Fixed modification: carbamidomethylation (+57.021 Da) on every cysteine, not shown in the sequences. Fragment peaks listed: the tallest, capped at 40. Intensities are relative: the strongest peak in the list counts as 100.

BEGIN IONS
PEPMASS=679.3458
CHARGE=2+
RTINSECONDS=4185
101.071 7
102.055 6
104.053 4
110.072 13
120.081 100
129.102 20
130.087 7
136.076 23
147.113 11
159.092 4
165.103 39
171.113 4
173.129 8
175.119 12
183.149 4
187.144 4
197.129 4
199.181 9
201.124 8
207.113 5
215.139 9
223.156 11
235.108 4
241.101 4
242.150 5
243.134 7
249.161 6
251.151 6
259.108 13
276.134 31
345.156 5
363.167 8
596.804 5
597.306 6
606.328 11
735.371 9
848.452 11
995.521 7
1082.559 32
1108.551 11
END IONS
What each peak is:
y1	147.11
y5	606.33
y6	735.37
y7	848.45
y8	995.52
y9	1082.56
b2	276.13
b3	363.17
y1-18	129.10
y1-17	130.09
y10-18(2+)	596.80
b2-17	259.11
b3-18	345.16
internal SF-28	207.11
internal IE-28	215.14
internal SF	235.11
internal IE	243.13
imm. Q	101.07
imm. E	102.06
imm. F	120.08
y10-18(2+) iso1	597.31
Match: FQSFIESCLVK (prob. 0.99)
Mass error: +1.7 ppm
Matched intensity: 64%
Bonds covered: 6 of 10
Protein match: Traf2 and NCK-interacting protein kinase (Tnik, P83510)
Order not fixed by the main ion series: F1-Q2, S7-V10

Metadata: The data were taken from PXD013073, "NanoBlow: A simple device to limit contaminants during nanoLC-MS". Derived from Mus musculus. Recorded for this sample: material: brain tryptic digest; dose: 100 ng peptide injected. The protease used was trypsin. Instrument used: Q Exactive. Fragmentation used: HCD.